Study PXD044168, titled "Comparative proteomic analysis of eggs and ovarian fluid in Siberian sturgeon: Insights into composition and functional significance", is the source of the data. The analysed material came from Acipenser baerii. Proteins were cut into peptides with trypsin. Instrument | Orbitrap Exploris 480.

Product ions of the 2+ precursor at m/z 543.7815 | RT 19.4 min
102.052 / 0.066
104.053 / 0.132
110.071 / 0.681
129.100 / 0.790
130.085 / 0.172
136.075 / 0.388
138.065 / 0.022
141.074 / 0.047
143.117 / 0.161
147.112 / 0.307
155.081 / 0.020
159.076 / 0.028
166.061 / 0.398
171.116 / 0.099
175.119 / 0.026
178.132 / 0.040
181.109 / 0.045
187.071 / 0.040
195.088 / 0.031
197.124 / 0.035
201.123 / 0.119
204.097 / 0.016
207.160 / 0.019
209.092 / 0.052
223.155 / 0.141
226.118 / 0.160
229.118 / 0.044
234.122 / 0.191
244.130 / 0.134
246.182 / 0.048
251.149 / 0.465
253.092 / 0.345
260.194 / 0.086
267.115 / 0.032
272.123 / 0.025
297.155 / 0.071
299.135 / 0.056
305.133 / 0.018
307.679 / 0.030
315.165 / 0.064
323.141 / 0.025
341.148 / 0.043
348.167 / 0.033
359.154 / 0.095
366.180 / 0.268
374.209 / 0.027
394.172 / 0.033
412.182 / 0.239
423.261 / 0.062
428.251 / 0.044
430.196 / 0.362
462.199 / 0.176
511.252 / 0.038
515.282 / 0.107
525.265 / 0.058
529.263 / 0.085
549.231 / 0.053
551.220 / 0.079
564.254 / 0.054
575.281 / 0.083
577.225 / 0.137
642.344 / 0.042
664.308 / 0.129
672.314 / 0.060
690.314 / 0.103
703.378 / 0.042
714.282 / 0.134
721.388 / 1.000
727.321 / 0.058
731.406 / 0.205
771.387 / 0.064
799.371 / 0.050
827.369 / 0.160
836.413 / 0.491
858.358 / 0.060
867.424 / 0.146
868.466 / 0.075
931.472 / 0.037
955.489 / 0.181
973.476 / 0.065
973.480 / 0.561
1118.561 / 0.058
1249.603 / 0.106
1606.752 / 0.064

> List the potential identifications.
IHDPSNYLK
Confidence in the match: near certain, 99%
Next best: none in contention

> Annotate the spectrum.
y1 at 147.112, y2 at 260.194, y3 at 423.261, y6 at 721.388, y7 at 836.413, y8 at 973.476, b2 at 251.149, b3 at 366.180, b6 at 664.308, b7 at 827.369, y1-17 at 130.085, y6-18 at 703.378, b3-18 at 348.167, a2 at 223.155, a7 at 799.371, internal PSN at 299.135, internal PSNY at 462.199, internal PSNYL at 575.281, imm. H at 110.071, imm. Y at 136.075

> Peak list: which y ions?
y1, y2, y3, y6, y7 and y8.